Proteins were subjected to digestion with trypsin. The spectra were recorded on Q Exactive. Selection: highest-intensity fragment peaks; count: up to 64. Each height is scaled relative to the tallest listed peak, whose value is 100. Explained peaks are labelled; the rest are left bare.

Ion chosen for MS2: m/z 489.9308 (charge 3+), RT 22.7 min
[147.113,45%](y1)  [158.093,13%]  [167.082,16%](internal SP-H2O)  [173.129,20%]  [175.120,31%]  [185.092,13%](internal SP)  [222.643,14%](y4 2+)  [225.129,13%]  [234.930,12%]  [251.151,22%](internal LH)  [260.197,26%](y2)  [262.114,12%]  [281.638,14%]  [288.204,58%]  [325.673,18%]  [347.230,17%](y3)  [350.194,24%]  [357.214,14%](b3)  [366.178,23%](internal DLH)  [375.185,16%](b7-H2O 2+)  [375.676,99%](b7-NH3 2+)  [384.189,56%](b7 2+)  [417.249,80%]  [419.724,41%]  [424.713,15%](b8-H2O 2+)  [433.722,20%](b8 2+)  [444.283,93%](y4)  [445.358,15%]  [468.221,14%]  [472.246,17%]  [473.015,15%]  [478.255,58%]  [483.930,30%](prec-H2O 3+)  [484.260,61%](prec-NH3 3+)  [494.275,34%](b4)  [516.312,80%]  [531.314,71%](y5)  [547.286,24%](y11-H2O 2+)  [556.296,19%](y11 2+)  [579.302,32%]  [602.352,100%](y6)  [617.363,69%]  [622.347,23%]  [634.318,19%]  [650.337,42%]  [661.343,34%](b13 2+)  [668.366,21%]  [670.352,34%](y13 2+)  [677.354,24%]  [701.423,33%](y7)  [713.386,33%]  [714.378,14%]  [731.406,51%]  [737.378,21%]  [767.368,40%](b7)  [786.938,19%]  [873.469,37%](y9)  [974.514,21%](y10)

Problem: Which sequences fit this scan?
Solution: KDLHTGDVASPSLK
How sure: 99%
Other candidates: none

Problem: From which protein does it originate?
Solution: Protein RRP6-like 2 (RRP6L2, A9LLI7), residues 586 to 599; it is shared, with other genes numbering 3.

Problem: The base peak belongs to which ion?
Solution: m/z 602.352 is identified as y6, representing the last 6 residues (ASPSLK), charge 1+.